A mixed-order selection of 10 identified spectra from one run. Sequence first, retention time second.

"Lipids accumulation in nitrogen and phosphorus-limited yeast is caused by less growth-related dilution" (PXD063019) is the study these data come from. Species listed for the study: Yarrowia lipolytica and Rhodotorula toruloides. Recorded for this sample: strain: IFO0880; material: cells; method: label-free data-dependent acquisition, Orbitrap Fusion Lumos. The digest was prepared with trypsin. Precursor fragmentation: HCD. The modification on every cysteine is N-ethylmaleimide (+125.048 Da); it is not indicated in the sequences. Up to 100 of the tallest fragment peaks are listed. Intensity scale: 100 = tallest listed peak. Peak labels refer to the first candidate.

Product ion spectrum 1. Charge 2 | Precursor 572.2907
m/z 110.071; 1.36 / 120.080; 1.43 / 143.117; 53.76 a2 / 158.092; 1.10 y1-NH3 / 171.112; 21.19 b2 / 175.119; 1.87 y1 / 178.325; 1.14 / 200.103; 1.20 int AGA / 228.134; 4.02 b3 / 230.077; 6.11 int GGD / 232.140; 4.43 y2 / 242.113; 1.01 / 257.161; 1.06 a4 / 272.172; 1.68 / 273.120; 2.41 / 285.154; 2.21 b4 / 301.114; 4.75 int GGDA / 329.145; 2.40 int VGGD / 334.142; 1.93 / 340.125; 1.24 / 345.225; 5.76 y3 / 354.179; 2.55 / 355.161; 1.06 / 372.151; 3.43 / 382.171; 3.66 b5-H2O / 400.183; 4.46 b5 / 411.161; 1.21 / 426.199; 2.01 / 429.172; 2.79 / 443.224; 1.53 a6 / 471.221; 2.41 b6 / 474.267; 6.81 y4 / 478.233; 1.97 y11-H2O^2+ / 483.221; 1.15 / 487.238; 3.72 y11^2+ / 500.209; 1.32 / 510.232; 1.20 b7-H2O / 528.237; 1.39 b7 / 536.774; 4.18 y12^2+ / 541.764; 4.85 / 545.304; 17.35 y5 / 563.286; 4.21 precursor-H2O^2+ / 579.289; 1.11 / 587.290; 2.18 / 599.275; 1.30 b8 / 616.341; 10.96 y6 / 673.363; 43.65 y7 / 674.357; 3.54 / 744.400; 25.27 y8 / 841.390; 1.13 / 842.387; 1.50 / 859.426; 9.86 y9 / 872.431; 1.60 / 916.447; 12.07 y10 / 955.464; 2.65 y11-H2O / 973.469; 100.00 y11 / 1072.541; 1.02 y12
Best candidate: AVGGDAGAAELGR
Match probability: 0.99
Close rivals: none
Eluted at 29.8 min

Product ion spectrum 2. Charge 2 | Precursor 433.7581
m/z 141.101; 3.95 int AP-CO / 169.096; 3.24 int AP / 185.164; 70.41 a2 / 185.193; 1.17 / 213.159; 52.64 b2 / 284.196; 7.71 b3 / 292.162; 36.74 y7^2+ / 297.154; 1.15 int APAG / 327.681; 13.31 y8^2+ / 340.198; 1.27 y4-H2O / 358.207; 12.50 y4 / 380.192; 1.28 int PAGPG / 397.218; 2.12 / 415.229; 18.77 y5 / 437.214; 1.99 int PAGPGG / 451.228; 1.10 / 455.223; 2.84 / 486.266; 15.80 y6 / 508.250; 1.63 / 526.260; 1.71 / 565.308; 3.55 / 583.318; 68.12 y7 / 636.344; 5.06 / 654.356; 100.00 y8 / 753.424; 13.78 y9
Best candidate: IVAPAGPGGK
Match probability: 0.99
Close rivals: none
Eluted at 25.1 min

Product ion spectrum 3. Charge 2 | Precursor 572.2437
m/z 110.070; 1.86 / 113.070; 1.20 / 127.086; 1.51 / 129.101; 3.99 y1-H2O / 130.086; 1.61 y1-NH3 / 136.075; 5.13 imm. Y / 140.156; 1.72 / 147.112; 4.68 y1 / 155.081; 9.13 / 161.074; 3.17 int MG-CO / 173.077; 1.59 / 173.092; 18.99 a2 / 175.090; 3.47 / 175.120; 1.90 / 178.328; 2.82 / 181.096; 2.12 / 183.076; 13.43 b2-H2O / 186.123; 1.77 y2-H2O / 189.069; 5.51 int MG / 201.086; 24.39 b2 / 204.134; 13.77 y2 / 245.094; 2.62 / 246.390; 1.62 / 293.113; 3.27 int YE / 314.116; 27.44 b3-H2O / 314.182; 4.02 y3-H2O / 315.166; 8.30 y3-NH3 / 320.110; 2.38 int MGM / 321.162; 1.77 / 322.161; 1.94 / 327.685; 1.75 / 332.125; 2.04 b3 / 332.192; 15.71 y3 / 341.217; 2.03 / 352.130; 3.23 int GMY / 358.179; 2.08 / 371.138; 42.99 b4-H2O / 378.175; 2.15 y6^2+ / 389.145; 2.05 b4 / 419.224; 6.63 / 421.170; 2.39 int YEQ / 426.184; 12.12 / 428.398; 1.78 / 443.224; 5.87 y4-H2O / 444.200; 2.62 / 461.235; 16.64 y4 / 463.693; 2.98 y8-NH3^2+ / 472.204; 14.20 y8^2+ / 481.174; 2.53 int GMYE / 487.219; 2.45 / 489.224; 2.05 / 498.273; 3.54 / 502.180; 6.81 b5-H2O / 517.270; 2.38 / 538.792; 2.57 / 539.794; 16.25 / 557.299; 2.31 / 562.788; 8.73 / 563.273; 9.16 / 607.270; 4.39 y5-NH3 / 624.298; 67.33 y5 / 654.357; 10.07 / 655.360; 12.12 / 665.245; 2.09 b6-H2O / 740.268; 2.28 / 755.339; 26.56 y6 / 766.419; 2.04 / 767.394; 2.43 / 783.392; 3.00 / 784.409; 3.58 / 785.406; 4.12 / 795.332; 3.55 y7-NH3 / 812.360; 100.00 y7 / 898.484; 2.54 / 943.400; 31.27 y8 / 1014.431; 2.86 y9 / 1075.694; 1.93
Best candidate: EAMGMYEQGK
Match probability: 0.99
Close rivals: none
Eluted at 28.3 min

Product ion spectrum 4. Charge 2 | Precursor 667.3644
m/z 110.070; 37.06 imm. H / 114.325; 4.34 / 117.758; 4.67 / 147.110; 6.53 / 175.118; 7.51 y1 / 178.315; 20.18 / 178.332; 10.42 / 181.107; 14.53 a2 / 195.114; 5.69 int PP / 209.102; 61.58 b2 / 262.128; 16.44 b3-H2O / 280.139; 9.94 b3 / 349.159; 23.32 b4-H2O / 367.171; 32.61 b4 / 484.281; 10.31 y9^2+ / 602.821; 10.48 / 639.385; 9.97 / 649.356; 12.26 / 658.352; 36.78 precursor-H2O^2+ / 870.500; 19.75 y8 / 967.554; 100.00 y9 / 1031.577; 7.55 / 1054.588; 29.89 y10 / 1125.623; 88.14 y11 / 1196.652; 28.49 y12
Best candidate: HAASPPPLSTTVR
Match probability: 0.99
Close rivals: none
Eluted at 32.9 min

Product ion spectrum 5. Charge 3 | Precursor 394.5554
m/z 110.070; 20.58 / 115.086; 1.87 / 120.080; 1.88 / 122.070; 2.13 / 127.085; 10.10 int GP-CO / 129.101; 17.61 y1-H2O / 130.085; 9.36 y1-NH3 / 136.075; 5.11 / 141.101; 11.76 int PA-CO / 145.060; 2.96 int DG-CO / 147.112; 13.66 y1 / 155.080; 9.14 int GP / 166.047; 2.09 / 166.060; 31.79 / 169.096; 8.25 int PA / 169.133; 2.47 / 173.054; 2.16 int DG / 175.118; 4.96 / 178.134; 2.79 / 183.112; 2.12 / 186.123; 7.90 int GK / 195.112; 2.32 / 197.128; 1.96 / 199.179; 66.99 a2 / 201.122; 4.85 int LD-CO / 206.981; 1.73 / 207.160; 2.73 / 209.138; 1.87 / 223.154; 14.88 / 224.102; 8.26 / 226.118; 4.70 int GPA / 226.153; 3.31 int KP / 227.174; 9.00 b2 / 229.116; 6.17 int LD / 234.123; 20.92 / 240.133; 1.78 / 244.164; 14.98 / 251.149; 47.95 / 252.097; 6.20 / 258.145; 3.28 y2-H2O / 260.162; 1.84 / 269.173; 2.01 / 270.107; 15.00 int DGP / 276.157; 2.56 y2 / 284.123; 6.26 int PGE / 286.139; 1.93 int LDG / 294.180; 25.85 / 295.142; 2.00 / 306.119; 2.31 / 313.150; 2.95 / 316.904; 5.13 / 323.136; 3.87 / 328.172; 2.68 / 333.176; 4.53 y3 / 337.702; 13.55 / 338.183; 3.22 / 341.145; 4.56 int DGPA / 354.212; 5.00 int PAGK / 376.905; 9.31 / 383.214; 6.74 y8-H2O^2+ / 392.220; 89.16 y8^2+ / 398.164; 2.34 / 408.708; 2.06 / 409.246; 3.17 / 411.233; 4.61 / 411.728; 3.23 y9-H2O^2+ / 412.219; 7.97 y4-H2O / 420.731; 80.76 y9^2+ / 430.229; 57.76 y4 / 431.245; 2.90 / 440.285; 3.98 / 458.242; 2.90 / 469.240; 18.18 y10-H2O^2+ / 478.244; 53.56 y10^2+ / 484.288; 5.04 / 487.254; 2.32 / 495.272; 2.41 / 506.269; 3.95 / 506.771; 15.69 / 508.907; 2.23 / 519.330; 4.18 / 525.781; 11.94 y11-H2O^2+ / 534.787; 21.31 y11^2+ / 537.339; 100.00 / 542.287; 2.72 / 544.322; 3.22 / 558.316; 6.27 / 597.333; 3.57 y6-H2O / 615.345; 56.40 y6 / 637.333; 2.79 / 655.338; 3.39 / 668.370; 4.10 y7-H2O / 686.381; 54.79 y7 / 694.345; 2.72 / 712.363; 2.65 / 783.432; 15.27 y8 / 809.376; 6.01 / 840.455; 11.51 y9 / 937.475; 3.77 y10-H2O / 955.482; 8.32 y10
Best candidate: LLDGPAGKPGEK
Match probability: 0.99
Close rivals: none
Eluted at 24.0 min

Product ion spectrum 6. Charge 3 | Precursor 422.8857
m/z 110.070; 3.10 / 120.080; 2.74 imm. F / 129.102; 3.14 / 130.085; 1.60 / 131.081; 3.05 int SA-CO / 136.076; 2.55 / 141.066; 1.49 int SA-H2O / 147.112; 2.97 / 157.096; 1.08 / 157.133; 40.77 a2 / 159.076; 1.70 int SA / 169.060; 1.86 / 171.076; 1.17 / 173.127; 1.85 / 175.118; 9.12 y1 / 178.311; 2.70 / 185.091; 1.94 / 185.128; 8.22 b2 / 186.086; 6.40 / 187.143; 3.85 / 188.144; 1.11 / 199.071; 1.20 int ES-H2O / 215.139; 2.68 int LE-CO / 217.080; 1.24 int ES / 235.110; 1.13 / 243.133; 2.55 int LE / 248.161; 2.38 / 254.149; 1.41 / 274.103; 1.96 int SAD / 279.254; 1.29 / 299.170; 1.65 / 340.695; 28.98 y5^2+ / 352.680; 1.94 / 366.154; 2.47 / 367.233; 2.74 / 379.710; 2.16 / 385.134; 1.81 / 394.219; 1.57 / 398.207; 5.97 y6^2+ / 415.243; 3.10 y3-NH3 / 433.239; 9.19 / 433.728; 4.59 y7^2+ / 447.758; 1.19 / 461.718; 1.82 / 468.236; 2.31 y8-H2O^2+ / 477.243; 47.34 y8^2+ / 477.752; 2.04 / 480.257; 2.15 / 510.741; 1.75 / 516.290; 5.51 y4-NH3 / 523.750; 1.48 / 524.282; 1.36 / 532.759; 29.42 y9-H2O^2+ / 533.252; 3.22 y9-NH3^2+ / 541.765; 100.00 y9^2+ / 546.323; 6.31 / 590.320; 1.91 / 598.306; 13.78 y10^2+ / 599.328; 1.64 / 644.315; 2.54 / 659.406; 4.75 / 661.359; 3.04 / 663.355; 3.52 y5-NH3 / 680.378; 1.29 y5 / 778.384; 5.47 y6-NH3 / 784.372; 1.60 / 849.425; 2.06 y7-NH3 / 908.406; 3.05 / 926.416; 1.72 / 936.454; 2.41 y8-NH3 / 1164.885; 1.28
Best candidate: ALESADFTTRR
Match probability: 0.99
Close rivals: none
Eluted at 31.8 min

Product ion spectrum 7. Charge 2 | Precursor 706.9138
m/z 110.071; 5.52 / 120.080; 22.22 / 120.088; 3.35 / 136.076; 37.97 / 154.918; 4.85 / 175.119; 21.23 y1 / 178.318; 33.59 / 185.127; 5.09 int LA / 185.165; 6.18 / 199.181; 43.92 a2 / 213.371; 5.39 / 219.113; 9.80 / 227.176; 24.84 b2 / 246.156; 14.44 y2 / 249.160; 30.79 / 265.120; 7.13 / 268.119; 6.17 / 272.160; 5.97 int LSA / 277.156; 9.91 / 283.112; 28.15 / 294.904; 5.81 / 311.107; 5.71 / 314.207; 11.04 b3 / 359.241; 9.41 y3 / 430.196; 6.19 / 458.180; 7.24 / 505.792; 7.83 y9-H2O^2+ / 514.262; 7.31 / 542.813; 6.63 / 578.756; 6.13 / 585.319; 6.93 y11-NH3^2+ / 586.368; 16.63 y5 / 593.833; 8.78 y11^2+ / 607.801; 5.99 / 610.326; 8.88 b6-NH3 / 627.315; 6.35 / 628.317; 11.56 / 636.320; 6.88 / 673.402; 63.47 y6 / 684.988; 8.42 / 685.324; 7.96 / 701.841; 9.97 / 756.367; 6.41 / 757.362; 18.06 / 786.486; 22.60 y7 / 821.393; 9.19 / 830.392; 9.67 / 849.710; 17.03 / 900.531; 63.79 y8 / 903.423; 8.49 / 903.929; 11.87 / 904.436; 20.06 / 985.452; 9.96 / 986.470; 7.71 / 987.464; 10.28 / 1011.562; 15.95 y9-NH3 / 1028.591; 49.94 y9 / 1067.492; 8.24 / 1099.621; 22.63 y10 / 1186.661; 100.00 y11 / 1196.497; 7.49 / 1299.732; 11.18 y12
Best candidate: LLSAQNLSNLLAR
Match probability: 0.99
Close rivals: none
Eluted at 76.8 min

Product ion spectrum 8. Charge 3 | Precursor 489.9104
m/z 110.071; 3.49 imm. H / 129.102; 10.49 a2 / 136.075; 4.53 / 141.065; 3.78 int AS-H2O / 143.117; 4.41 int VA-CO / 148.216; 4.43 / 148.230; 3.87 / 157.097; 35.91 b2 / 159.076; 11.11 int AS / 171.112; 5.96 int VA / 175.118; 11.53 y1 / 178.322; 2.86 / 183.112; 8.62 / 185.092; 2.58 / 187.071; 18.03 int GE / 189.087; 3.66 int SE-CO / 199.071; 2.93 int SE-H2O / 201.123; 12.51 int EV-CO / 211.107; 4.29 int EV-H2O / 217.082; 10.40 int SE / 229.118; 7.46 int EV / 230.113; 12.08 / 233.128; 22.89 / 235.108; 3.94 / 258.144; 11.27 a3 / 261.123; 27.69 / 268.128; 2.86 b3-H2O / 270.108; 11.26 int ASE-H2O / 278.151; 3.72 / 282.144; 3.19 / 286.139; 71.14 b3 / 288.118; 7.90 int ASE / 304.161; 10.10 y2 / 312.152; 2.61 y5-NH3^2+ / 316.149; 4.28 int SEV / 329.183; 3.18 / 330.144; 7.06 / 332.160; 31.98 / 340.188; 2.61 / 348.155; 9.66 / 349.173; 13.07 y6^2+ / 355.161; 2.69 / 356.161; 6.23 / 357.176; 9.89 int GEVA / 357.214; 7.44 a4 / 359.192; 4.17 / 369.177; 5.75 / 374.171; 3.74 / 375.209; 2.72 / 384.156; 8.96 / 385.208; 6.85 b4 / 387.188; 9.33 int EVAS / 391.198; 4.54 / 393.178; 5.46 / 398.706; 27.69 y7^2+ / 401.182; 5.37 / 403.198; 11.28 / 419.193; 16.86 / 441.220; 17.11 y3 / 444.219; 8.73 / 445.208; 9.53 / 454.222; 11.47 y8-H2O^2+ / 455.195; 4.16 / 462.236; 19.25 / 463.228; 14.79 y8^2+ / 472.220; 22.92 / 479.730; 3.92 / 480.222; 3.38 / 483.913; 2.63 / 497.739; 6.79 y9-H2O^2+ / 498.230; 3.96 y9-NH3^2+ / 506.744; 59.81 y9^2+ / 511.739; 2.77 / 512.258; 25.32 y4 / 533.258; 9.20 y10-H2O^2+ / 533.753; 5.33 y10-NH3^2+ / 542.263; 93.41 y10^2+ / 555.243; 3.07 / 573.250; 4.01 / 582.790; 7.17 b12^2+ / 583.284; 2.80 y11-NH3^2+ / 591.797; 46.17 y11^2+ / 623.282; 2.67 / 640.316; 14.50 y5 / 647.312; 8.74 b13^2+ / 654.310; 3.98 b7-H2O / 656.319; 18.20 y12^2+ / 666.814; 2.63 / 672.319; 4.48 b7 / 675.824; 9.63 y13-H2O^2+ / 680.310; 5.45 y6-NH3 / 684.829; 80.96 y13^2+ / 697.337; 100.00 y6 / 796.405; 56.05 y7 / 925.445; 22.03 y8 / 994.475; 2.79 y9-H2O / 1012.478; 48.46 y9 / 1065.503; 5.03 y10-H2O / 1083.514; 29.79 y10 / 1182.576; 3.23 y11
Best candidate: VGEVASEVGQAHER
Match probability: 0.99
Close rivals: none
Eluted at 24.8 min

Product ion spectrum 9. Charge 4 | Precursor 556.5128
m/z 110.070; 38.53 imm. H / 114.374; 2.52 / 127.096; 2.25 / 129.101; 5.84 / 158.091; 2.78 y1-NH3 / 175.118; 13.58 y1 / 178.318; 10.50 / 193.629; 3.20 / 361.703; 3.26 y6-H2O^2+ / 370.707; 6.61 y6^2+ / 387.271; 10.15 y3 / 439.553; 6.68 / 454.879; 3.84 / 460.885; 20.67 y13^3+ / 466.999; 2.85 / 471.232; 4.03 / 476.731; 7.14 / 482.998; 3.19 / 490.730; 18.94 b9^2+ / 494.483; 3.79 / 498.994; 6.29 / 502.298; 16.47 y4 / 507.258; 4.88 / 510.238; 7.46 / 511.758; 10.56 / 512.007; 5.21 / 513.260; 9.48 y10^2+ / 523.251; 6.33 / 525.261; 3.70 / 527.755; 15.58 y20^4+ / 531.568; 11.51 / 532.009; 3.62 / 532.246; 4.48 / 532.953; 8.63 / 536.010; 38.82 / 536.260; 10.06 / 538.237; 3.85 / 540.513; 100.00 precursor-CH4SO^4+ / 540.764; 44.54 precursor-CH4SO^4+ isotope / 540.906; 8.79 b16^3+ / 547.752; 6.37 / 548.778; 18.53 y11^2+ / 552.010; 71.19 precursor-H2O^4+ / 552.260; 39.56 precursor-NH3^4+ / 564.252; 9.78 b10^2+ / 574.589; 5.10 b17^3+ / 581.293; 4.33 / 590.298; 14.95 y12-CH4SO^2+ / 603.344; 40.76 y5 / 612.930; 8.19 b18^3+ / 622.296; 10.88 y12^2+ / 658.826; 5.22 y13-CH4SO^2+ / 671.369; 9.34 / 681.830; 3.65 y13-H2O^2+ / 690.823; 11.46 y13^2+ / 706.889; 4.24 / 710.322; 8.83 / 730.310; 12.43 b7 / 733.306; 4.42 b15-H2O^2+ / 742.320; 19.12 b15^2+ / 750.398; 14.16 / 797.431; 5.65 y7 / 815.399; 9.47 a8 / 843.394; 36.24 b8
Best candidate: DDRGNTALHM(ox)AGGNGHTDIVR
Match probability: 0.99
Close rivals: none
Eluted at 26.1 min

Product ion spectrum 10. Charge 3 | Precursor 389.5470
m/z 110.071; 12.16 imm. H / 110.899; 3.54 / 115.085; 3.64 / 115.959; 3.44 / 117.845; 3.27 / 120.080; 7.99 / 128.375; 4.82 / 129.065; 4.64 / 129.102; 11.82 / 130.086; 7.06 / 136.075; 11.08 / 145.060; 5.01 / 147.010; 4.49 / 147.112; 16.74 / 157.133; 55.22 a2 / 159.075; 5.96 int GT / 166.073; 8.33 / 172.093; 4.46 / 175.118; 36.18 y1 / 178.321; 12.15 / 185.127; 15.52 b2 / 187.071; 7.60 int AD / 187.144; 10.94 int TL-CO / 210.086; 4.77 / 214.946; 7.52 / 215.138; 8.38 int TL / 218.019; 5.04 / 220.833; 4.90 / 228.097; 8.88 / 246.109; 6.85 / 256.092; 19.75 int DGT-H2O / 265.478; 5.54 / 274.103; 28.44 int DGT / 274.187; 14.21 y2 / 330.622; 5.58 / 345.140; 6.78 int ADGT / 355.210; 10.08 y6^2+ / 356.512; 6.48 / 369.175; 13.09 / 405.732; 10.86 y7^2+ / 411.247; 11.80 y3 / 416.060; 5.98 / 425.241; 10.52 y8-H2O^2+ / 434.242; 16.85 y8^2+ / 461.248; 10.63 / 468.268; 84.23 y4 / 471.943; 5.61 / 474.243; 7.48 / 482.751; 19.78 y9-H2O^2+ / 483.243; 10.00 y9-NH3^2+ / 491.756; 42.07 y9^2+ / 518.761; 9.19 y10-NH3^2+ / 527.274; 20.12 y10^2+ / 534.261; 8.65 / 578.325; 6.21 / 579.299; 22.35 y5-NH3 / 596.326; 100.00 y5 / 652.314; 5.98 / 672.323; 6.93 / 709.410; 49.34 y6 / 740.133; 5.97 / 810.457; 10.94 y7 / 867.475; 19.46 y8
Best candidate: LADGTLQGHVR
Match probability: 0.99
Close rivals: none
Eluted at 25.9 min